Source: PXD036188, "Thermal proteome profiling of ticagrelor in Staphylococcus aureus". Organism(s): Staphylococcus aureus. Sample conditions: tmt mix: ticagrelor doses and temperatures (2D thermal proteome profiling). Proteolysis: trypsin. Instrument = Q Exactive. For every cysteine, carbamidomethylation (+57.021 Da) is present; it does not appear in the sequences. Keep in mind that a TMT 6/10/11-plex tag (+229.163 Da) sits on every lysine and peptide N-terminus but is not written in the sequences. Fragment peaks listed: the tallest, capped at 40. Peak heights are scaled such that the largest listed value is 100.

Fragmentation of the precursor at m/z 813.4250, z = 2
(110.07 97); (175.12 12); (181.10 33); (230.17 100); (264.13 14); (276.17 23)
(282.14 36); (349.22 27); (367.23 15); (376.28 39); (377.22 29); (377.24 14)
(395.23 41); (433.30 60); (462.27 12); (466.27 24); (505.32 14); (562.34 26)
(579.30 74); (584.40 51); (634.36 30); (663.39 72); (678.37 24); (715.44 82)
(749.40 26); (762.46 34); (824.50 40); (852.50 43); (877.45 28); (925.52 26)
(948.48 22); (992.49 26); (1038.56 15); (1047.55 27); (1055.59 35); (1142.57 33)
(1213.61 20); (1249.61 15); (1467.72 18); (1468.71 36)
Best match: FSDVAGADEEK
Confidence in the match: 99%
Modifications: only the fixed ones
Formula: C65[13C]8H114N14[15N]2O25
Theoretical neutral mass: 1624.8350 Da
Share of listed intensity explained: 29%
Cleavages seen: 7 of 10
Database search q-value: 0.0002
Observed mass: 1624.835 Da
Identified fragments: 230.17 is cleaved tag; 376.28 is y1; 377.24 is b1; 505.32 is y2; 579.30 is b3; 634.36 is y3; 678.37 is b4; 749.40 is b5; 948.48 is y7; 992.49 is b8; 1047.55 is y8; 1249.61 is y10